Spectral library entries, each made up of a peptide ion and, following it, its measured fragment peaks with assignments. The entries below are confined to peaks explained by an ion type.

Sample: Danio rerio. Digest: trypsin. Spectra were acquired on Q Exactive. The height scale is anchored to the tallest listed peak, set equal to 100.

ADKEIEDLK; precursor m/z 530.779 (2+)
84.045	8	Imm-E-H2O
84.081	49	Imm-K-NH3
86.097	65	Imm-L/I
102.055	12	Imm-E
129.102	100	y(1)-H2O
130.086	43	y(1)-NH3
147.112	67	y(1)
159.076	7	a(2)
187.071	6	b(2)
242.185	6	y(2)-H2O
244.128	6	int. DK
260.196	54	y(2)
297.154	5	b(3)-H2O
315.166	5	b(3)
358.157	6	int. IED
375.222	7	y(3)
426.196	7	b(4)-H2O
429.233	7	y(7)-NH3++
437.747	9	y(7)++
444.208	9	b(4)
486.254	5	y(4)-H2O
495.262	5	y(8)++
504.267	6	y(4)
521.777	8	p-H2O++
522.265	4	p-NH3++
617.349	13	y(5)
746.392	19	y(6)
874.484	5	y(7)
ID confidence: 0.99

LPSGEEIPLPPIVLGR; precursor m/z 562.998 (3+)
143.118	11	int. LG-CO
171.113	7	int. LG
175.119	19	y(1)
183.149	28	a(2)
211.144	21	b(2)
215.138	7	int. EI-CO
243.134	7	int. EI
310.212	9	int. PIV
327.718	37	y(6)++
345.224	11	y(3)
371.155	14	int. PSGE
376.245	66	y(7)++
444.291	28	y(4)
500.197	20	int. PSGEE
557.375	20	y(5)
585.289	12	a(6)
595.274	7	b(6)-H2O
613.282	51	b(6)
654.429	100	y(6)
698.370	21	a(7)
726.364	47	b(7)
751.481	84	y(7)
795.424	13	a(8)
823.420	8	b(8)
936.506	11	b(9)
ID confidence: 0.99